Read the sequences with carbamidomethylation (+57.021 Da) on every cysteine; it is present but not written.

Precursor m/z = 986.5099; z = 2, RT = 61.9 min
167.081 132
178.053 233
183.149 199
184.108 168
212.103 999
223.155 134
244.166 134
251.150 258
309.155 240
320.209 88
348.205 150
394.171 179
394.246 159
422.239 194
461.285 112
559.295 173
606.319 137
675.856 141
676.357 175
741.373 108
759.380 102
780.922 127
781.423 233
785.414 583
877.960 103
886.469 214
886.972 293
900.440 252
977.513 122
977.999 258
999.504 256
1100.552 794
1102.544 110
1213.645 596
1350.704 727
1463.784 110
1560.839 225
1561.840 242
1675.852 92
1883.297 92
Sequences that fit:
1) EAPNPIHLTVDTSLQNGR(+10) (0.99)
Molecular formula: C77[13C]6H136N22[15N]4O29
Error: +0.2 ppm
Bonds covered: 9 of 17
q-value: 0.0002
Source protein: Eukaryotic translation initiation factor 3 subunit F (EIF3F, O00303)
Organism: Homo sapiens
Observed mass: 1971.005 Da
Order not fixed by the main ion series: E1-A2, P3-N4, T12-R18
Identified fragments: 785.414 = y7 | 900.440 = y8 | 999.504 = y9 | 1100.552 = y10 | 1213.645 = y11 | 1350.704 = y12 | 675.856 = y12++ | 1463.784 = y13 | 1560.839 = y14 | 780.922 = y14++ | 886.469 = y16++ | 759.380 = b7 | 877.960 = y16-NH3++ | 394.171 = b4-H2O | 741.373 = b7-H2O | 977.513 = precursor-H2O++ | 977.999 = precursor-NH3++ | 184.108 = internal-PN-CO | 212.103 = internal-PN | 223.155 = internal-IH-CO | 251.150 = internal-IH | 309.155 = internal-PNP | 348.205 = internal-PIH | 422.239 = internal-PNPI | 461.285 = internal-PIHL | 559.295 = internal-PNPIH | 676.357 = y12++ isotope | 781.423 = y14++ isotope | 886.972 = y16++ isotope | 1561.840 = y14 isotope

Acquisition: Material from Homo sapiens was analysed. Recorded for this sample: strain: HEK293; material: cells; extract: streptavidin pulldown; silac mix: light naive cells vs heavy SBP-tagged eIF4A1-expressing cells. Proteolysis: trypsin. MS used: Q Exactive.